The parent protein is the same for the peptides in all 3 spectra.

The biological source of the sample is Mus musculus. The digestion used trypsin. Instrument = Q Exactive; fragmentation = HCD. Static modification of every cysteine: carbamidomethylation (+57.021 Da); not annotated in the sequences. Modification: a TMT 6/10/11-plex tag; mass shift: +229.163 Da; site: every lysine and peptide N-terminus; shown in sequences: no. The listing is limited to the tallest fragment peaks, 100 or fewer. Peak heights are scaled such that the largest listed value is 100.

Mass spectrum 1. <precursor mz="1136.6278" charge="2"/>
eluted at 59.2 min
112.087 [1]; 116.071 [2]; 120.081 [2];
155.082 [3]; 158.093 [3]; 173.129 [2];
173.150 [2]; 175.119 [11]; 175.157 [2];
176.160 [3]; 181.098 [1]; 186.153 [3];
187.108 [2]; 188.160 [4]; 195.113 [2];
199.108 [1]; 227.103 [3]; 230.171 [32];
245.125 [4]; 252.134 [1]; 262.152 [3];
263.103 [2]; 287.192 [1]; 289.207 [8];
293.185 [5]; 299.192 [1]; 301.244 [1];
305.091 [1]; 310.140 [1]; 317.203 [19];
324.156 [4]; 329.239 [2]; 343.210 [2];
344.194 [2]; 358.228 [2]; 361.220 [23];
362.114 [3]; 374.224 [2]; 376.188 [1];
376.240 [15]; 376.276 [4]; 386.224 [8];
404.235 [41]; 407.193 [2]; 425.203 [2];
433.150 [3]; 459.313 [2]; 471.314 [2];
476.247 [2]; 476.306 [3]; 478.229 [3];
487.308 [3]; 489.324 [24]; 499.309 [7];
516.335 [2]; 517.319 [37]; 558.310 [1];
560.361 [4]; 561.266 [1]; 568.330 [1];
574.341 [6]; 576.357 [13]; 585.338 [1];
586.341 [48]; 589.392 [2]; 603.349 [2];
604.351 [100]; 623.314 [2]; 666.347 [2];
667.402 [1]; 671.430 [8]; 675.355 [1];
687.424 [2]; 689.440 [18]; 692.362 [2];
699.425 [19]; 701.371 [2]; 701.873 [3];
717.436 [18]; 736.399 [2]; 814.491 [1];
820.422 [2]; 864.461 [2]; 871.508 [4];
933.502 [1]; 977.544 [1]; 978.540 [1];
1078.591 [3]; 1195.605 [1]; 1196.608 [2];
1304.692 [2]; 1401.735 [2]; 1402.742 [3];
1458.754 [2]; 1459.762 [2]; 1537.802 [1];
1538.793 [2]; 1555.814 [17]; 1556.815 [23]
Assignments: 175.119 y1, 262.152 y2, 361.220 y3, 476.247 y4, 623.314 y5, 736.399 y6, 864.461 y7, 977.544 y8, 1078.591 y9, 1304.692 y11, 1401.735 y12, 701.371 y12++, 1458.754 y13, 1555.814 y14, 317.203 b1, 404.235 b2, 517.319 b3, 604.351 b4, 717.436 b5, 814.491 b6, 871.508 b7, 158.093 y1-NH3, 245.125 y2-NH3, 343.210 y3-H2O, 344.194 y3-NH3, 692.362 y12-H2O++, 1537.802 y14-H2O, 1538.793 y14-NH3, 386.224 b2-H2O, 499.309 b3-H2O, 586.341 b4-H2O, 699.425 b5-H2O, 289.207 a1, 376.240 a2, 489.324 a3, 576.357 a4, 689.440 a5, 155.082 PG internal, 187.108 VS internal, 195.113 PP internal, 199.108 PE-CO internal, 227.103 PE internal, 252.134 PGP internal, 263.103 FD internal, 324.156 PPE internal, 376.188 IFD internal, 425.203 PPET internal, 478.229 PGPPE internal, 666.347 PPETLQ internal, 112.087 immonium R-NH3, 120.081 immonium F, 230.171 tag ion, 701.873 y12++ 13C, 978.540 y8 13C, 1402.742 y12 13C, 1459.762 y13 13C, 1556.815 y14 13C
Matches:
1. SSISIPGPPETLQIFDVSR: 0.99

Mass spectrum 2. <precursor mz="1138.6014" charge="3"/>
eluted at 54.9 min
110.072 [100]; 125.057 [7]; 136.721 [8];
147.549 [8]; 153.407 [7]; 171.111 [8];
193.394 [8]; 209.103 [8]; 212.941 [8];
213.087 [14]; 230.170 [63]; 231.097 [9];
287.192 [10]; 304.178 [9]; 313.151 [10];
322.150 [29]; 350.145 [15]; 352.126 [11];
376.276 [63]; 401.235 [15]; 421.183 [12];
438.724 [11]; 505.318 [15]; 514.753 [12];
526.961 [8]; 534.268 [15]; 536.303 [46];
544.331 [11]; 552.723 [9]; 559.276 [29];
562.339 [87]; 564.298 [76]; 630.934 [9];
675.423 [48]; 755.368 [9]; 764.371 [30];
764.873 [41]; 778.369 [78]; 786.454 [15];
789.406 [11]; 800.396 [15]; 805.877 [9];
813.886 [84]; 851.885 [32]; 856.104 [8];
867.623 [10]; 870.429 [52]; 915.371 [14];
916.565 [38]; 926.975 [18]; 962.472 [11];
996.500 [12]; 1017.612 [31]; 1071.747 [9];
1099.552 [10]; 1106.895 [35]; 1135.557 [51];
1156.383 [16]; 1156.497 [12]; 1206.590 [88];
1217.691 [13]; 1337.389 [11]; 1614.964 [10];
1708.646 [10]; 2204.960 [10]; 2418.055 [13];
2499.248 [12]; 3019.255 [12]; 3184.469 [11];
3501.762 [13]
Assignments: 376.276 y1, 505.318 y2, 562.339 y3, 675.423 y4, 916.565 y6, 1017.612 y7, 1217.691 y9, 287.192 b1, 401.235 b2, 564.298 b3, 789.406 b5, 1135.557 b9, 1206.590 b10, 778.369 b13++, 813.886 b14++, 870.429 b15++, 926.975 b16++, 544.331 y3-H2O, 786.454 y5-NH3, 536.303 a3, 171.111 VA internal, 209.103 HA internal, 213.087 PD internal, 231.097 ET internal, 313.151 PQS internal, 350.145 PDH internal, 421.183 APDH internal, 534.268 PDHAL internal, 110.072 immonium H, 230.170 tag ion
Matches:
1. GNYPQSSTAAPDHALLSSVAAETLQLGEK: 0.99

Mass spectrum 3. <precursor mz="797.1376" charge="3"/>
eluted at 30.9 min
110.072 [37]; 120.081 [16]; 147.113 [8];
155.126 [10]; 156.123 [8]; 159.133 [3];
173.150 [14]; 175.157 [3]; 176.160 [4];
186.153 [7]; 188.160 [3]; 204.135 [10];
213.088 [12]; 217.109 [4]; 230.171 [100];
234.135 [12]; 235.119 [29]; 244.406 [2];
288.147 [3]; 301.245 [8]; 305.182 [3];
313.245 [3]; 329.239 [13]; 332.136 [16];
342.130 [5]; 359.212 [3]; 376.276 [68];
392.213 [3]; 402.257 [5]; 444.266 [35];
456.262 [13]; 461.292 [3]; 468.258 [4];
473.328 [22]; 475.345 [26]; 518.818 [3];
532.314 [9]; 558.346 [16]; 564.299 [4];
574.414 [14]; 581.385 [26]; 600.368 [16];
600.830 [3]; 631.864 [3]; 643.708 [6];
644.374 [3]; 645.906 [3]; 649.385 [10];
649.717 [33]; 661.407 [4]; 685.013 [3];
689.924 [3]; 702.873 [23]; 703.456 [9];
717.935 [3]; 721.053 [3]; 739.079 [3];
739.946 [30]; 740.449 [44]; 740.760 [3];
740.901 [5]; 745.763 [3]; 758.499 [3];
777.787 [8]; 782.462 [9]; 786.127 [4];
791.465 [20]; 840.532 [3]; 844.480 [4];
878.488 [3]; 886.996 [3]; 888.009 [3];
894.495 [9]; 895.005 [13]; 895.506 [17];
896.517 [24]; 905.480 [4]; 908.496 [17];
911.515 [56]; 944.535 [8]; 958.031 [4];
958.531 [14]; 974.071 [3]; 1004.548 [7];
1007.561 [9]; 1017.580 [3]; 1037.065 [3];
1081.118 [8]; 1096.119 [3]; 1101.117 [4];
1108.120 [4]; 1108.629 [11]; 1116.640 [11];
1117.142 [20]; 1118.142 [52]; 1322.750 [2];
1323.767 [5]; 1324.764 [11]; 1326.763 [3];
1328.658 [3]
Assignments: 376.276 y1, 475.345 y2, 574.414 y3, 703.456 y4, 581.385 y6++, 645.906 y7++, 739.946 y9++, 649.385 y13+++, 329.239 b1, 444.266 b2, 600.368 b3, 911.515 b6, 456.262 b6++, 908.496 b12++, 958.031 b13++, 1007.561 b14++, 894.495 b6-NH3, 301.245 a1, 791.465 precursor-NH3+++, 468.258 DRPV internal, 230.171 tag ion, 740.449 y9++ 13C
Matches:
1. VDRPVDTSETKEVVK: 0.99

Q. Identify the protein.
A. Titin (Ttn, A2ASS6).